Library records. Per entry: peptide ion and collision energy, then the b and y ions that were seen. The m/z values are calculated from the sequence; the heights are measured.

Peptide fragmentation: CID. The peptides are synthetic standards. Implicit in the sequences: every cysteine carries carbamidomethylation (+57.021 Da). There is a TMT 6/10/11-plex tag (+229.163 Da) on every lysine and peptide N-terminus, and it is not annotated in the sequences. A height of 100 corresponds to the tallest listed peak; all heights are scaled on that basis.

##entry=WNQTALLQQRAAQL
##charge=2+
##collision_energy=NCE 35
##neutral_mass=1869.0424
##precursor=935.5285
# m/z | Int. | label
416.250 | 33 | b1
520.814 | 2 | y9^2
530.292 | 30 | b2
556.333 | 2 | y10^2
558.336 | 13 | y5
658.351 | 45 | b3
670.886 | 2 | y12^2
686.394 | 27 | y6
734.915 | 45 | b10^2
759.399 | 48 | b4
770.433 | 43 | b11^2
805.952 | 95 | b12^2
814.453 | 80 | y7
830.436 | 92 | b5
869.981 | 100 | b13^2
927.537 | 28 | y8
943.520 | 85 | b6
1040.621 | 55 | y9
1056.604 | 92 | b7
1111.658 | 67 | y10
1184.662 | 48 | b8
1212.706 | 62 | y11
1312.721 | 18 | b9
1340.765 | 32 | y12
1454.807 | 78 | y13
1468.822 | 2 | b10
1610.896 | 5 | b12

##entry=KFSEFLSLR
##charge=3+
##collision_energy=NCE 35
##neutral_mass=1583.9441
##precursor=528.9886
# m/z | Int. | label
175.119 | 18 | y1
288.203 | 2 | y2
294.218 | 14 | b1^2
367.752 | 9 | b2^2
375.235 | 5 | y3
411.268 | 18 | b3^2
475.789 | 61 | b4^2
488.319 | 5 | y4
549.323 | 42 | b5^2
605.865 | 37 | b6^2
635.388 | 32 | y5
649.381 | 100 | b7^2
705.924 | 28 | b8^2
764.430 | 5 | y6
851.462 | 4 | y7
998.531 | 7 | y8

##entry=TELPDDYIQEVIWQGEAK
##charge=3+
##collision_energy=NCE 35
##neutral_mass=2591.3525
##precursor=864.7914
# m/z | Int. | label
331.218 | 1 | b1
376.276 | 30 | y1
447.313 | 35 | y2
460.260 | 3 | b2
474.261 | 3 | y6^2
573.345 | 15 | b3
576.355 | 18 | y3
580.337 | 1 | y8^2
633.377 | 100 | y4
644.859 | 1 | y9^2
670.397 | 1 | b4
708.888 | 4 | y10^2
761.435 | 28 | y5
785.424 | 6 | b5
846.962 | 13 | y12^2
900.451 | 4 | b6
947.515 | 48 | y6
1010.515 | 8 | y15^2
1060.599 | 18 | y7
1063.515 | 13 | b7
1067.057 | 1 | y16^2
1159.667 | 1 | y8
1176.599 | 27 | b8
1288.710 | 1 | y9
1304.657 | 7 | b9
1433.700 | 6 | b10
1532.768 | 18 | b11
1645.852 | 24 | b12
1831.932 | 4 | b13

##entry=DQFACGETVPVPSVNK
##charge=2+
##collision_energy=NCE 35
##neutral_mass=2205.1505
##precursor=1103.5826
# m/z | Int. | label
345.197 | 3 | b1
376.276 | 7 | y1
473.256 | 6 | b2
490.319 | 10 | y2
589.387 | 4 | y3
620.324 | 8 | b3
676.419 | 3 | y4
691.361 | 9 | b4
773.472 | 91 | y5
851.392 | 9 | b5
872.540 | 4 | y6
908.413 | 4 | b6
969.593 | 100 | y7
1037.456 | 21 | b7
1068.661 | 13 | y8
1138.504 | 24 | b8
1169.709 | 9 | y9
1237.572 | 54 | b9
1298.752 | 2 | y10
1334.625 | 3 | b10
1355.773 | 7 | y11
1433.693 | 32 | b11
1515.804 | 5 | y12
1586.841 | 4 | y13
1716.846 | 2 | b14
1733.909 | 1 | y14
1861.968 | 2 | y15

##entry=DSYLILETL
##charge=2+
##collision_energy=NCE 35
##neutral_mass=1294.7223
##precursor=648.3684
# m/z | Int. | label
233.150 | 35 | y2
362.192 | 17 | y3
475.276 | 39 | y4
588.360 | 9 | y5
595.292 | 4 | b3
708.377 | 22 | b4
821.461 | 100 | b5
934.545 | 57 | b6
1063.587 | 96 | b7

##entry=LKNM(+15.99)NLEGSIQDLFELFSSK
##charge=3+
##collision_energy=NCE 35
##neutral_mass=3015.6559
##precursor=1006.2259
# m/z | Int. | label
343.254 | 3 | b1
376.276 | 34 | y1
463.308 | 23 | y2
470.271 | 2 | y6^2
481.299 | 2 | b4^2
538.320 | 2 | b5^2
543.805 | 8 | y7^2
550.340 | 34 | y3
594.862 | 2 | b6^2
600.347 | 2 | y8^2
659.384 | 13 | b7^2
687.894 | 5 | b8^2
697.408 | 64 | y4
700.512 | 5 | b2
721.890 | 7 | y10^2
731.410 | 30 | b9^2
778.432 | 15 | y11^2
787.952 | 16 | b10^2
810.492 | 49 | y5
814.555 | 7 | b3
821.948 | 7 | y12^2
850.459 | 8 | y13^2
851.982 | 36 | b11^2
909.495 | 100 | b12^2
939.535 | 46 | y6
961.591 | 33 | b4
966.037 | 30 | b13^2
971.522 | 7 | y15^2
1039.571 | 30 | b14^2
1086.603 | 52 | y7
1104.093 | 93 | b15^2
1160.635 | 66 | b16^2
1188.718 | 5 | b6
1199.687 | 34 | y8
1234.169 | 15 | b17^2
1277.685 | 23 | b18^2
1314.714 | 26 | y9
1317.760 | 7 | b7
1337.712 | 13 | y19^2
1442.773 | 16 | y10
1461.814 | 3 | b9
1555.857 | 10 | y11
1574.898 | 3 | b10
1642.889 | 3 | y12
1699.910 | 3 | y13

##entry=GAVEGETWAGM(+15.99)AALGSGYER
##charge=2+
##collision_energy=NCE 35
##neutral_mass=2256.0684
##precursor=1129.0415
# m/z | Int. | label
358.229 | 21 | b2
457.297 | 52 | b3
467.225 | 1 | y3
524.246 | 21 | y4
535.750 | 1 | y10^2
564.261 | 1 | y11^2
586.340 | 100 | b4
599.780 | 4 | y12^2
611.278 | 17 | y5
643.361 | 28 | b5
668.300 | 73 | y6
692.819 | 7 | y13^2
743.343 | 3 | y14^2
772.404 | 99 | b6
781.384 | 40 | y7
807.865 | 1 | y15^2
836.375 | 4 | y16^2
852.421 | 37 | y8
873.452 | 60 | b7
900.896 | 12 | y17^2
923.458 | 47 | y9
950.431 | 28 | y18^2
985.949 | 11 | y19^2
1059.531 | 68 | b8
1070.494 | 29 | y10
1130.568 | 23 | b9
1187.589 | 24 | b10
1198.552 | 28 | y12
1334.625 | 20 | b11
1384.631 | 23 | y13
1405.662 | 21 | b12
1476.699 | 27 | b13
1485.679 | 41 | y14
1589.783 | 33 | b14
1614.722 | 7 | y15
1646.805 | 7 | b15
1671.743 | 48 | y16
1733.837 | 7 | b16
1790.858 | 4 | b17
1800.786 | 19 | y17
1899.854 | 9 | y18
1953.921 | 1 | b18
1970.891 | 3 | y19

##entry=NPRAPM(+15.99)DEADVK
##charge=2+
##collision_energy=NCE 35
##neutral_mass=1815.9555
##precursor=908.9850
# m/z | Int. | label
376.276 | 14 | y1
475.344 | 100 | y2
597.367 | 7 | b3
661.408 | 14 | y4
668.404 | 7 | b4
671.817 | 14 | b10^2
737.382 | 14 | y11^2
790.451 | 79 | y5
1027.519 | 57 | b7
1156.562 | 14 | b8
1342.626 | 64 | b10
1441.694 | 7 | b11

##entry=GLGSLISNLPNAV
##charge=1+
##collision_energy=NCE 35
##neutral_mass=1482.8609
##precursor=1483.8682
# m/z | Int. | label
457.297 | 1 | b3
544.329 | 9 | b4
657.413 | 16 | b5
770.497 | 28 | b6
827.462 | 2 | y8
857.529 | 13 | b7
971.572 | 65 | b8
1084.656 | 100 | b9
1181.709 | 1 | b10
1295.752 | 9 | b11
1366.789 | 22 | b12

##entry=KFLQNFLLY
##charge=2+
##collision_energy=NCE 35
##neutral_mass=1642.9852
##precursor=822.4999
# m/z | Int. | label
488.323 | 4 | b4^2
545.345 | 17 | b5^2
587.428 | 2 | b1
618.879 | 59 | b6^2
675.421 | 100 | b7^2
731.963 | 90 | b8^2
734.497 | 2 | b2
847.581 | 2 | b3
975.639 | 3 | b4
1089.682 | 2 | b5
1236.750 | 2 | b6
1349.835 | 2 | b7

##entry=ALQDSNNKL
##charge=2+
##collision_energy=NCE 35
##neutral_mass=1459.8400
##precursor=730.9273
# m/z | Int. | label
301.207 | 17 | b1
414.291 | 15 | b2
489.360 | 7 | y2
542.350 | 17 | b3
603.403 | 7 | y3
657.377 | 100 | b4
665.380 | 36 | b8^2
744.409 | 4 | b5
804.478 | 94 | y5
858.452 | 6 | b6
919.505 | 25 | y6
972.495 | 7 | b7
1047.563 | 22 | y7
1160.647 | 21 | y8

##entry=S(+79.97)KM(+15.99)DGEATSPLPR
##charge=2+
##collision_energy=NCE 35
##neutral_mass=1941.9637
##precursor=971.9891
# m/z | Int. | label
397.169 | 3 | b1
482.309 | 15 | y4
569.341 | 15 | y5
670.388 | 5 | y6
731.339 | 1 | b9^2
741.425 | 23 | y7
754.426 | 6 | b2
773.908 | 19 | y12^2
836.407 | 11 | b11^2
870.468 | 5 | y8
884.933 | 2 | b12^2
901.462 | 41 | b3
927.489 | 100 | y9
1016.489 | 29 | b4
1042.516 | 4 | y10
1189.552 | 2 | y11
1202.553 | 8 | b6
1273.590 | 2 | b7
1546.810 | 5 | y12
1671.807 | 5 | b11